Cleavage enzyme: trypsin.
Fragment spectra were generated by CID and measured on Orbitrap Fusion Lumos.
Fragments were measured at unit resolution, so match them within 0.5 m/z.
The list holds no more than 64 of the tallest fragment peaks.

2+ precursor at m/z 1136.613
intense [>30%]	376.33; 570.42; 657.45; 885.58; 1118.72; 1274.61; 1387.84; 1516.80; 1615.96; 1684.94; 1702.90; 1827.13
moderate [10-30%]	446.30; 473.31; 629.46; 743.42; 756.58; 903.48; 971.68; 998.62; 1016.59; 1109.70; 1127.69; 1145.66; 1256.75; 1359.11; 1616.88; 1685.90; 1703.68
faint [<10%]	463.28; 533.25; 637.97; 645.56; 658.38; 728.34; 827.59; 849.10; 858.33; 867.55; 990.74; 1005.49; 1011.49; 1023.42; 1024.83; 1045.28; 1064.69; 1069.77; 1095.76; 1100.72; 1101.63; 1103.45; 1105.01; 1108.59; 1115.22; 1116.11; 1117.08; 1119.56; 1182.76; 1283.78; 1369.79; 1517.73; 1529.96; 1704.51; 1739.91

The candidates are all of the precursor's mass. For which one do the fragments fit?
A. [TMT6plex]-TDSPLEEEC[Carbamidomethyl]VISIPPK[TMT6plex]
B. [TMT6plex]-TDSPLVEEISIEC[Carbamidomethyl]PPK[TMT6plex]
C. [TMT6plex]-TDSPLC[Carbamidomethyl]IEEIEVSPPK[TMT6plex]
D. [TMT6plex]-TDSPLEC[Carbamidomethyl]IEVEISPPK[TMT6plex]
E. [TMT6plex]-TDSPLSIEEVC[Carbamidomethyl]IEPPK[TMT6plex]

Candidate C.

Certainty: 0.99
Identified fragments: y1 376.33, b2 446.30, y2 473.31, b3 533.25, y3 570.42, y4 657.45, y4 M+1 658.38, b5 743.42, y5 756.58, y6-H2O 867.55, y6 885.58, b6 903.48, y15 2+ 971.68, y7 998.62, b7 1016.59, y8-H2O 1109.70, b8 1145.66, y9 1256.75, b9 1274.61, y10 1369.79, b10 1387.84, b11 1516.80, b11 M+1 1517.73, y11 1529.96, b12 1615.96, b12 M+1 1616.88, b13-H2O 1684.94, b13-H2O M+1 1685.90, b13 1702.90, y13 1739.91, y14 1827.13